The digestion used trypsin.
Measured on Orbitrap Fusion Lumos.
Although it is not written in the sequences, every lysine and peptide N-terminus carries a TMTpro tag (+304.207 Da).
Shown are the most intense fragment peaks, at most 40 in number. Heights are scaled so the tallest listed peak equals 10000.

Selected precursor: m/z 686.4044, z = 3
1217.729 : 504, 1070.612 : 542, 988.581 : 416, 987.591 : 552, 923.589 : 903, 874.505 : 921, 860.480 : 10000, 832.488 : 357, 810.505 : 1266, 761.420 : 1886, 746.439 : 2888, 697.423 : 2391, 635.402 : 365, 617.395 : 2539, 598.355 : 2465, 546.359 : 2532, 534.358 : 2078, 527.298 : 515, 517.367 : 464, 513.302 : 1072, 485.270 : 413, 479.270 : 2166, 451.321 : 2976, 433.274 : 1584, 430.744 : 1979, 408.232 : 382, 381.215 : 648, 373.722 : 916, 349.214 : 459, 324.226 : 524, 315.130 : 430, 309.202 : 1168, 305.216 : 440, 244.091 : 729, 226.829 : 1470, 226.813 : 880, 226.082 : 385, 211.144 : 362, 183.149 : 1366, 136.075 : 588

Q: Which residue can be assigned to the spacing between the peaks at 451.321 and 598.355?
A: With a residue mass of 147.035, methionine (M) with oxidation matches the gap of 147.034.

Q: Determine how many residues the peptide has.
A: It contains 12 residues.

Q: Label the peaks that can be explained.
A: y1 +K 451.32 | y2 +M(ox) 598.36 | y3 +Y 761.42 | y3^2 381.22 | y4 +L 874.51 | y5 +L 987.59 | b1 +Q 433.27 | b2 +I 546.36 | b3 +A 617.40 | b4 +E 746.44 | b5 +N 860.48 | b7 +PI 1070.61 | y2-CH4SO 534.36 | y3-CH4SO 697.42 | y3-CH4SO^2 349.21 | y4-CH4SO 810.51 | y5-CH4SO 923.59 | a5 832.49 | int(PI-CO) 183.15 | int(PI) 211.14 | int(EN-H2O) 226.08 | int(EN) 244.09 | int(AEN) 315.13 | int(PIL) 324.23 | immonium Y 136.08 | tag ion 305.22

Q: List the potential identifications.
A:
1) QIAENPILLYM(ox)K | almost certain

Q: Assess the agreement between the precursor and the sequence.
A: +1.3 ppm, based on a calculated m/z of 686.4035.